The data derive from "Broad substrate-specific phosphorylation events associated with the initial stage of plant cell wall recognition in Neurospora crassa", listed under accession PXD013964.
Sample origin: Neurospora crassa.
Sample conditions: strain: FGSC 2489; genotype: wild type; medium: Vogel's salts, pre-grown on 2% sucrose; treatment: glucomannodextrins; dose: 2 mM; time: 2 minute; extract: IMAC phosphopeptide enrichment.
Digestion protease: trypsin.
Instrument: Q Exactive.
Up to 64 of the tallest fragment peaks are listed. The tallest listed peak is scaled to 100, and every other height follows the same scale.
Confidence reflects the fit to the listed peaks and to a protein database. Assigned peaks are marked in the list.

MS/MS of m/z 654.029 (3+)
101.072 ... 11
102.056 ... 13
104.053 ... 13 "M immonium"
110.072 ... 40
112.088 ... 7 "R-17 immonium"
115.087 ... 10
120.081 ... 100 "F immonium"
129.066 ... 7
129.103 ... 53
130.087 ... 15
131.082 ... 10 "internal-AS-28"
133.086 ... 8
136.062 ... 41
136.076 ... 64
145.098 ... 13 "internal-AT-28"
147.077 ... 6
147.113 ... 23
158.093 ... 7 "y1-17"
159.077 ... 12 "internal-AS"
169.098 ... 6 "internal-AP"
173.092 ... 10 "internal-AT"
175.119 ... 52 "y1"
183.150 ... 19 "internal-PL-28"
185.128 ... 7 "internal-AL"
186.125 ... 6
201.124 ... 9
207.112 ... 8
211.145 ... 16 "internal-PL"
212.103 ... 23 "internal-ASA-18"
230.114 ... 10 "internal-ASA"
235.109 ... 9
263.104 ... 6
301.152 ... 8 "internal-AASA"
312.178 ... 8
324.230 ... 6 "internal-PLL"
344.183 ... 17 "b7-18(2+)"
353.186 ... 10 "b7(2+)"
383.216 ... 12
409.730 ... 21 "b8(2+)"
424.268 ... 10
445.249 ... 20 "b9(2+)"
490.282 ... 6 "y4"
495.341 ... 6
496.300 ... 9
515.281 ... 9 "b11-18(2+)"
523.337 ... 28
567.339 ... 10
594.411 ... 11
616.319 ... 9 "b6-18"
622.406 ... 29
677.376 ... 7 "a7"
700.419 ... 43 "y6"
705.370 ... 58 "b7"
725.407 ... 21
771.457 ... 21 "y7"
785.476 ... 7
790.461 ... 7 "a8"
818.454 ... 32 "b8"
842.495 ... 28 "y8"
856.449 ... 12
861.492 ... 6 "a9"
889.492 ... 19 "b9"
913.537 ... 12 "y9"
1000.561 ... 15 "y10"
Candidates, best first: {"RFATASALAASAAAPLLMAR": "99%"}
Mods: none
Chemical formula: C86H146N26O24S
Calculated mass: 1959.0724 Da
Share of listed intensity explained: 57%
Bond coverage: 10 of 19
Protein's organism: Neurospora crassa
Neutral mass: 1959.065 Da
Order taken from the database: R1-A7, P15-L16, L17-A19